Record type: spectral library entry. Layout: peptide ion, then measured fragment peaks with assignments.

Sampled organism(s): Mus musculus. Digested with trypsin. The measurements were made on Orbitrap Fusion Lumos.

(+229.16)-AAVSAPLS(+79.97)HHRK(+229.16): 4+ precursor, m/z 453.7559
110.071 2 imm(H)
169.097 1 AP internal
179.092 1
183.149 6 PL-CO internal
207.087 1
211.144 2 PL internal
230.170 16 tag ion
256.673 1
266.692 1 y2^2+
270.670 7
273.212 4 a1
279.676 1
280.868 2
291.805 3
292.192 2
292.510 3
301.207 15 b1
318.792 10
319.800 2
325.810 2
326.708 2 y3-NH3^2+
335.222 5 y3^2+
336.803 10
344.146 1
344.249 8 a2
362.556 21
363.790 6
364.701 2
368.559 2
372.244 61 b2
376.275 8 y1
381.800 5
384.754 1
384.805 1
395.214 4 y7^3+
395.237 1 y4-NH3^2+
397.795 2
400.749 2
403.751 9 y4^2+
408.787 7
415.806 1
421.236 1
425.827 1
426.798 8
429.748 5
438.261 28 y5-H3PO4^2+
443.254 1
443.317 7 a3
443.746 1
447.267 2
471.312 41 b3
486.290 3
487.250 3 y5^2+
494.803 45 y6-H3PO4^2+
499.795 2
503.808 2
508.801 8
514.354 2
515.350 3 y2-NH3
528.327 2
529.331 3
530.349 4 a4
534.323 2
534.818 8
540.334 46 b4-H2O
543.329 100 y7-H3PO4^2+
552.335 8
558.344 46 b4
569.842 1
578.848 10 y8-H3PO4^2+
583.376 2
592.318 5 y7^2+
601.386 4 a5
611.371 5 b5-H2O
613.360 1
613.857 2
622.364 13 y9-H3PO4^2+
629.381 12 b5
631.372 1
652.409 3 y3-NH3
669.436 1 y3
710.384 1
728.394 2
875.515 2 y5-H3PO4
927.526 2
928.525 6
930.534 6
1086.590 1
Confidence: 99%

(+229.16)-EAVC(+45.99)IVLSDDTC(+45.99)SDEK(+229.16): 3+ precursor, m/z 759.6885
101.071 3
102.055 6 imm(E)
110.071 3
120.081 10
122.009 4
136.075 10
149.044 2
157.061 3
171.076 2
173.128 3 LS-CO internal
173.149 4
176.159 3
178.324 16
185.165 3 IV-CO internal
189.087 2 DT-CO internal
199.071 2 DT-H2O internal
201.123 5 LS internal
203.066 6 SD internal
213.159 2 IV internal
217.081 6 DT internal
225.043 2
230.170 40 tag ion
231.061 3 DD internal
239.095 3
248.181 3
299.061 9
313.243 4
314.098 5 DDT-H2O internal
318.093 6 SDD internal
329.238 3
330.270 3
331.218 3 a1
332.109 6 DDT internal
339.661 3
348.155 6
355.069 2
359.028 5
359.212 4 b1
361.026 4
376.275 49 y1
386.207 2
396.203 9
401.130 5
417.034 2
419.140 6 SDDT internal
430.249 13 b2
431.177 5 LSDD internal
445.737 5
450.730 2
476.213 4
487.307 10 y2-H2O
501.322 5 a3
505.318 46 y2
514.213 2
523.343 3
529.318 29 b3
532.224 2
562.340 4
598.339 9
602.332 2 y3-H2O
620.345 22 y3
650.319 4 a4
656.381 3
672.394 3
677.314 3
678.315 92 b4
689.366 3 y4-H2O
703.380 2
707.377 38 y4
709.411 3
711.423 7
740.415 3
763.404 15 a5
771.409 2
780.933 2
791.398 100 b5
844.952 4
856.373 36 y5
862.470 4 a6
890.466 76 b6
900.450 5
901.494 3
939.411 2 y6-H2O
957.420 14 y6
1003.550 11 b7
1054.437 4 y7-H2O
1072.447 12 y7
1090.585 3 b8
1091.588 3 b8 M+1
1169.463 3 y8-H2O
1187.475 10 y8
1205.613 3 b9
1256.496 4 y9-H2O
1257.496 6 y9-H2O M+1
1274.505 16 y9
1361.693 2
1363.705 3
1369.579 3 y10-H2O
1387.592 5 y10
1985.593 2
Confidence: 99%

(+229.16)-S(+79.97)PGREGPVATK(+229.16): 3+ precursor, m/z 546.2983
110.071 2
173.149 3
175.118 2
175.156 2
176.159 5
188.159 2
230.161 1 y2-H2O^2+
230.170 29 tag ion
247.196 15
248.180 4
299.191 8
301.244 3
313.243 2
317.202 2
323.234 5
329.238 4
330.270 2
333.194 2
339.212 2
354.175 3 b4^2+
355.705 2
376.275 14 y1
392.255 5
397.168 10 b1
418.696 1 b5^2+
422.785 2
430.765 3
435.771 2
437.289 1
440.781 14
442.290 3
447.207 2 b6^2+
449.786 10
452.265 2
458.281 3
470.281 6
473.720 3
475.270 3
475.344 4
477.323 6 y2
481.288 3
488.333 3
489.595 2
493.598 2
494.802 5
497.309 30
501.697 1
502.703 4
503.267 1
505.321 5
506.315 5
507.300 3
507.635 37
513.303 6
513.638 100 p-H3PO4^3+
514.324 2
518.312 3
519.268 2
519.308 4
519.642 89
523.312 3
534.291 2
537.311 8
537.828 3
540.294 15 p-H2O^3+
548.359 7 y3
572.324 2
572.369 3
591.327 2
600.329 1
601.386 6
605.841 2
620.863 35 y10^2+
641.344 18
643.396 2
646.367 1
646.861 6
647.429 2 y4
652.375 3
655.373 2
655.866 3
659.353 2
681.883 3
682.381 12
683.885 6
690.891 5
691.392 11
692.896 5
695.849 4
699.897 3
700.398 6
740.379 2
744.480 2 y5
764.448 3
766.475 4
783.501 2
801.501 3 y6
876.377 2 b6-NH3
930.542 3 y7
1083.593 2
Confidence: 99%

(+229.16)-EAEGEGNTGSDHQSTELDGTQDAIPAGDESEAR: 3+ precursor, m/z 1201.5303
110.071 26 imm(H)
158.092 4 y1-NH3
175.118 11 y1
225.097 5
230.170 20 tag ion
246.156 20 y2
266.125 4 HQ internal
331.218 6 a1
341.145 6 PAGD internal
346.122 3 ESE internal
351.141 3
359.212 13 b1
369.152 3
402.254 3 a2
428.177 4
430.249 14 b2
462.230 12 y4
500.232 3
509.237 3
525.205 3
531.296 6 a3
540.021 3
559.292 18 b3
561.375 3
573.260 4 y5-H2O
591.272 37 y5
616.313 8 b4
630.263 3
646.375 3
681.605 3
684.304 3
693.310 15
698.279 3
706.813 4
707.309 14 b12^2+
715.820 15
717.360 6 a5
745.356 21 b5
757.296 3
757.339 4
757.842 6
762.831 7
763.323 8 y7
771.336 20 b13^2+
797.318 3
797.836 3
801.356 5
802.378 11 b6
805.849 4 b14-H2O^2+
806.853 4
814.848 6 b14^2+
834.358 7 y8
844.868 3
847.367 5
856.370 9 b15-H2O^2+
865.878 4
871.377 6
907.889 4
912.386 8
913.401 7 y9-H2O
914.386 8 y9-NH3
916.416 15 b7
920.889 4 b16-H2O^2+
921.390 9 b16-NH3^2+
929.897 10 b16^2+
930.397 16 b16^2+ M+1
931.410 100 y9
977.930 5 b17-NH3^2+
986.940 9
989.476 3 a8
1017.467 5 b8
1035.452 4
1036.444 5
1043.952 5 b18^2+
1044.490 7 y10
1044.956 14
1074.492 6 b9
1115.530 32 y11
1161.518 7 b10
1196.522 5
1213.541 4 y12-NH3
1227.019 4
1230.559 8 y12
1236.019 4 b22-NH3^2+
1245.028 7
1259.529 4 b11-NH3
1276.545 36 b11
1280.550 6
1337.099 5
1342.598 3
1358.617 5 y13
1413.606 6 b12
1414.604 6 b12 M+1
1516.685 22 y15
1517.690 23 y15 M+1
1614.705 3 b30^2+
1631.705 10 y16
1745.796 5
1873.823 4 y18
1938.439 4
Confidence: 99%

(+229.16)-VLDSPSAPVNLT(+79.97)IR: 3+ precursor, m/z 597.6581
102.055 6
110.071 27
120.081 10
157.097 3 SP-CO internal
167.081 16 SP-H2O internal
169.133 32 PV-CO internal
175.119 15 y1
178.325 5
185.092 3 SP internal
197.128 13 PV internal
225.098 3
230.170 22 tag ion
238.118 4
252.098 3
253.093 4
254.113 5
273.212 4
287.191 3
288.203 20 y2
301.207 8
301.244 7 a1
311.171 14 PVN internal
329.238 18 b1
348.218 17
358.228 4
371.240 11 y3-H3PO4
373.239 3
376.275 16
382.728 4
387.720 4
389.250 3
391.734 5
396.726 20
397.747 29 y7-H3PO4^2+
401.234 23
405.731 11
406.753 6
414.291 3
418.247 3
424.255 3 PVNL internal
427.252 8
429.265 11
430.286 5
441.250 4
442.322 17 b2
446.736 10 y7^2+
459.348 3
484.324 13 y4-H3PO4
489.776 3
498.287 27
499.307 7
507.292 7
523.344 6
547.786 3
548.289 4
556.346 3
557.349 76 b3
558.308 7
561.784 3
562.290 5
569.324 25
569.360 35
581.340 8
615.329 11
616.380 18
626.371 31 b4-H2O
630.365 3
643.379 3
644.381 91 b4
652.386 5
696.343 11 y5
697.435 31 y6-H3PO4
708.403 4
715.446 10
723.423 3 b5-H2O
725.430 6
741.433 4 b5
758.405 3
759.408 4
776.476 3
777.461 5
792.444 5
794.487 100 y7-H3PO4
795.411 7 y6
800.470 8 a6
810.455 55 b6-H2O
812.498 43
828.465 33 b6
853.498 6
865.524 9 y8-H3PO4
871.507 22 a7
881.491 15 b7-H2O
883.535 5
890.421 4
892.464 21 y7
899.502 32 b7
952.556 10 y9-H3PO4
970.566 3
985.500 9
986.512 12
Confidence: 99%